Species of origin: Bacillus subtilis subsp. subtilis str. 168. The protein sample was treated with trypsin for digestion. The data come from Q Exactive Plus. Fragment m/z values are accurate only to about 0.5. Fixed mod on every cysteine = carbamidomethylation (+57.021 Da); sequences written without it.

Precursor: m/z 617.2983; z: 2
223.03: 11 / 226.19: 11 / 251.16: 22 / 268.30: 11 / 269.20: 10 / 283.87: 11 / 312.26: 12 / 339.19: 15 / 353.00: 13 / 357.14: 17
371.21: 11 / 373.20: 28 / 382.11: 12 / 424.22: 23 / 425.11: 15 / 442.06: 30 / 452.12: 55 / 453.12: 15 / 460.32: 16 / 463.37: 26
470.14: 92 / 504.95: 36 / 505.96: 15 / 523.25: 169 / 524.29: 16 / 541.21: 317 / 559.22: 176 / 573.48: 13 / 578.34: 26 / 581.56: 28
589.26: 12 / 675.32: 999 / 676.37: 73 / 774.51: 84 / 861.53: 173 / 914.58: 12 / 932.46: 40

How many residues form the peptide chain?
Length: 11 residues.

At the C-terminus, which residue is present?
The residue is arginine (R).

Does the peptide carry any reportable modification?
The answer is no.

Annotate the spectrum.
463.37 = y3 | 578.34 = y4 | 675.32 = y5 | 774.51 = y6 | 861.53 = y7 | 932.46 = y8 | 523.25 = y9 2+ | 373.20 = b4 | 559.22 = b6 | 541.21 = b6-H2O | 676.37 = y5 isotope

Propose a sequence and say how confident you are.
STLASVPDCQR
How sure: 99%
Lower-ranked matches: none

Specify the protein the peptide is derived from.
Putative RNA methyltransferase YpsC (ypsC, P50840), residues 101 to 111.

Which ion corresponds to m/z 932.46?
The peak at m/z 932.46 belongs to y8, i.e. the last 8 residues (ASVPDCQR), charge 1+.

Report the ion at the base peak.
The peak at m/z 675.32 is assigned to y5, which represents the last 5 residues (PDCQR), charge 1+.

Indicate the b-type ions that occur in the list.
b4 and b6.